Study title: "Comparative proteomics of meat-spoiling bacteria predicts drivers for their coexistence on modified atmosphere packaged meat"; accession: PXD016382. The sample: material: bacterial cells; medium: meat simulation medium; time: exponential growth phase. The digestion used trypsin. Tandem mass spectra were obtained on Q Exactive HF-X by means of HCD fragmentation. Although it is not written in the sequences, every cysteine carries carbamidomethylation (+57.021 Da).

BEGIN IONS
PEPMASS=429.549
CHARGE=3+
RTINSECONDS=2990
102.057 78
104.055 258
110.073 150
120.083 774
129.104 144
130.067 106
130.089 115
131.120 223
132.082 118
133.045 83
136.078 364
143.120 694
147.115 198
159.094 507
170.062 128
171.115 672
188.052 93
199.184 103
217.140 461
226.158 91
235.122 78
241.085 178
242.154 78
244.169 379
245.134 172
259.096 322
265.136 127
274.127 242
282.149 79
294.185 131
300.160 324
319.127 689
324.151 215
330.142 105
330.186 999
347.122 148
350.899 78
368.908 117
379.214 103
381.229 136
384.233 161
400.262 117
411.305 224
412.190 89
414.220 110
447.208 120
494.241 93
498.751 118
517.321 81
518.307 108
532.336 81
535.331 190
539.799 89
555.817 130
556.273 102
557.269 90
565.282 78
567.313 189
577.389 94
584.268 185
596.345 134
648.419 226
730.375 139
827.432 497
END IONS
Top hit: ICWPYWHPK [confident, 99%]
Elemental formula: C64H83N15O12S; Theoretical neutral mass: 1285.6066 Da; Share of listed intensity explained: 29%; Cleavages seen: 7 of 8
Annotation:
  159.09 Imm-W
  827.43 y6
  244.17 y2
  136.08 Imm-Y
  274.13 b2
  147.12 y1
  567.31 y4
  584.27 int PYWH
  110.07 Imm-H
  129.10 y1-H2O
  730.38 y5
  381.23 y3
  447.21 int WPY
  498.75 y7-NH3++
  130.09 y1-NH3
  414.22 y6++
  226.16 y2-H2O
  557.27 b4
  133.05 Imm-C(cam)